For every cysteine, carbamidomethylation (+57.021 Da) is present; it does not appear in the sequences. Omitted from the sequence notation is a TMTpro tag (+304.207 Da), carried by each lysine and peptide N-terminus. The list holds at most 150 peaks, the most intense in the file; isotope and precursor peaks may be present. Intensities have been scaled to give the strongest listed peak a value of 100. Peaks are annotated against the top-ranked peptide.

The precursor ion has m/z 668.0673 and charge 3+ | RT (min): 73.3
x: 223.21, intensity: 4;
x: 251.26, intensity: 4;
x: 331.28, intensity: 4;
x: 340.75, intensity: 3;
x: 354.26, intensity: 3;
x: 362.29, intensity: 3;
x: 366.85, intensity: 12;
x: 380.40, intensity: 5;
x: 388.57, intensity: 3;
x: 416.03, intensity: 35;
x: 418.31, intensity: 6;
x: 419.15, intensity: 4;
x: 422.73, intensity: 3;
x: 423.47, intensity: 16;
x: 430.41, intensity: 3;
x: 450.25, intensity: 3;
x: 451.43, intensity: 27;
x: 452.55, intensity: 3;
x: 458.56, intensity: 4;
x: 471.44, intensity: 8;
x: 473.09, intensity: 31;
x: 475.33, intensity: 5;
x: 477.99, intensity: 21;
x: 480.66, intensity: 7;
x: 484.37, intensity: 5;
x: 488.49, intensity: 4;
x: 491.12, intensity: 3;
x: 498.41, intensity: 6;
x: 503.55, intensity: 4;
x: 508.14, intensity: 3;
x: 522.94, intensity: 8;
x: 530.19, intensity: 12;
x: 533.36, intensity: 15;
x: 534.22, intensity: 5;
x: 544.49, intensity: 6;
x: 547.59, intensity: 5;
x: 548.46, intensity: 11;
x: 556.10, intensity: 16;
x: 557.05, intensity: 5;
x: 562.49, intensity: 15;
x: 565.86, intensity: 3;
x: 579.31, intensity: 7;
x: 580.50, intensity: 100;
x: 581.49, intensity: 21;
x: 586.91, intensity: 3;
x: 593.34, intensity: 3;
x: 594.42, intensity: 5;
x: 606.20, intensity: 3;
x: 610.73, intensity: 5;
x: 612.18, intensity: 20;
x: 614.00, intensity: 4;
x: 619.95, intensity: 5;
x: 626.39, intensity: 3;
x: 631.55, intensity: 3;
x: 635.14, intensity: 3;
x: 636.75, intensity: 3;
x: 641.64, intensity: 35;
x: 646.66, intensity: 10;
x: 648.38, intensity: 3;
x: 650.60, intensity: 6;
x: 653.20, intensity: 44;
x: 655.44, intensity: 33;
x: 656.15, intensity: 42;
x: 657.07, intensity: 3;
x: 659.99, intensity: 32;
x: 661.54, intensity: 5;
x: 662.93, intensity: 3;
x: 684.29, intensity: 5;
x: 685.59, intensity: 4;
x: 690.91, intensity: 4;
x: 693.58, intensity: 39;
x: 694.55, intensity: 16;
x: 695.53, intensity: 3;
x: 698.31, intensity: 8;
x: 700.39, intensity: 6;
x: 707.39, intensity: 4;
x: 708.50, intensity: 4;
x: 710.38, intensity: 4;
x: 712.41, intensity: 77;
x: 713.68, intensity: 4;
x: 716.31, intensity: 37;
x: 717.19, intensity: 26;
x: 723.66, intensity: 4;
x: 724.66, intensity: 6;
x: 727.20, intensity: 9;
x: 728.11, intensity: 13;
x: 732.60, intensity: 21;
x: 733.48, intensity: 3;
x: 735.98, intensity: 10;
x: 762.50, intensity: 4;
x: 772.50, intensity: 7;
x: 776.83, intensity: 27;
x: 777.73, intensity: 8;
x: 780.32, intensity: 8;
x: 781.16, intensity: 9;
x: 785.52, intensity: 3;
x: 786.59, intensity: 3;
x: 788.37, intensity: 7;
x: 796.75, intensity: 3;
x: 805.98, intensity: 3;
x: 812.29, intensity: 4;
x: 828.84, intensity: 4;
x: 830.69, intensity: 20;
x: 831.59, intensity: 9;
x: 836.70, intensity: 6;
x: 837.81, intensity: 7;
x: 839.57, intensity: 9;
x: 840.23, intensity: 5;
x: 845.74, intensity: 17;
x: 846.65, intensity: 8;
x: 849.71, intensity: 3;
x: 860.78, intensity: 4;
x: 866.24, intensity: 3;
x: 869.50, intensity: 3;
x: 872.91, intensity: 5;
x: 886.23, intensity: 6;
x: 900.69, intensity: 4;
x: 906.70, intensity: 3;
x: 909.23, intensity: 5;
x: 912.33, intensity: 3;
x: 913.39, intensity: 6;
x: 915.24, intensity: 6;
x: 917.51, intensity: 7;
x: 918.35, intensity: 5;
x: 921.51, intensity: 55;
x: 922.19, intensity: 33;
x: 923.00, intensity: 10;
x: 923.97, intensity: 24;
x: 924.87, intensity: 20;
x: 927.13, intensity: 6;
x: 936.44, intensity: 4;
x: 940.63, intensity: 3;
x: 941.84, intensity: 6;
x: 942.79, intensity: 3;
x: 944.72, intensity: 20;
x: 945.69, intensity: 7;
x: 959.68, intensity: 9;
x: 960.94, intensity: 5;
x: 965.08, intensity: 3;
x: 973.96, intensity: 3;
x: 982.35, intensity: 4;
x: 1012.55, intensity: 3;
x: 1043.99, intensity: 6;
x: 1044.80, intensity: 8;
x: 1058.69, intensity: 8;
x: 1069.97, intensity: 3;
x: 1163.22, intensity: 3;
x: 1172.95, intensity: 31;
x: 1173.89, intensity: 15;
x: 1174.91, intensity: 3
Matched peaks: 451.43 = y1; 580.50 = y2; 693.58 = y3; 830.69 = y4; 416.03 = y4^2; 959.68 = y5; 1058.69 = y6; 530.19 = y6^2; 533.36 = b2; 661.54 = b3; 732.60 = b4; 366.85 = b4^2; 845.74 = b5; 944.72 = b6; 473.09 = b6^2; 1172.95 = b8; 655.44 = b9^2; 712.41 = b10^2; 776.83 = b11^2; 562.49 = y2-H2O; 646.66 = b9-H2O^2; 452.55 = y1 iso1; 534.22 = b2 iso1; 581.49 = y2 iso1; 694.55 = y3 iso1; 733.48 = b4 iso1; 831.59 = y4 iso1; 846.65 = b5 iso1; 945.69 = b6 iso1; 1173.89 = b8 iso1
Best match: LDQALVVEHIEK
Assignment confidence: high, 99%
Mods: only the fixed ones
Formula: C78[13C]14H154N18[15N]4O26
Calculated mass: 2001.1756 Da
Matched intensity: 41%
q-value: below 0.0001
Protein's organism: Homo sapiens

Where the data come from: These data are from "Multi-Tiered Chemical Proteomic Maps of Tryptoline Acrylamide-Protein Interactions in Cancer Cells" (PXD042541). The sample was prepared from Homo sapiens. Sample details: strain: Ramos; material: cells. Digestion of the proteins employed trypsin. The technique used to fragment the peptides was CID. Fragments were measured at unit resolution, so match them within 0.5 m/z.